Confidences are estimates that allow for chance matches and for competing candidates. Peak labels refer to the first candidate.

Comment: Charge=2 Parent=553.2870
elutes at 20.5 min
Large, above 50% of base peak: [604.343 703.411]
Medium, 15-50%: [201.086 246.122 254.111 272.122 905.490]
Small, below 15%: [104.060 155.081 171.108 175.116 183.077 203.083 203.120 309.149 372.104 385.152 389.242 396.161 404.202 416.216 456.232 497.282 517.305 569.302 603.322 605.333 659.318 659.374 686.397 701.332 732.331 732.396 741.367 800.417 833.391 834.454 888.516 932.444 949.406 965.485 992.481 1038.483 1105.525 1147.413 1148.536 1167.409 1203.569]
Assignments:
| m/z | ion |
|---|---|
| 175.116 | y1 +R |
| 517.305 | y4 +QTI |
| 604.343 | y5 +S |
| 703.411 | y6 +V |
| 834.454 | y7 +M |
| 905.490 | y8 +A |
| 201.086 | b2 +EA |
| 272.122 | b3 +A |
| 183.077 | b2-H2O |
| 254.111 | b3-H2O |
| 385.152 | b4-H2O |
| 203.083 | int. AM |
| 416.216 | int. VSQT |
Assignment: EAAMVSQTIR, 0.99
PTMs: none; Elemental formula: C45H80N14O16S; Mass error: -0.3 ppm; Bond coverage: 6 of 9; From protein: Elongin-C (LOC101510626, A0A1S2YMP8); Order taken from the database: E1-A2, Q7-I9

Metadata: The sample analysed here came from Cicer arietinum. The protease used was trypsin. Instrument | TripleTOF 6600.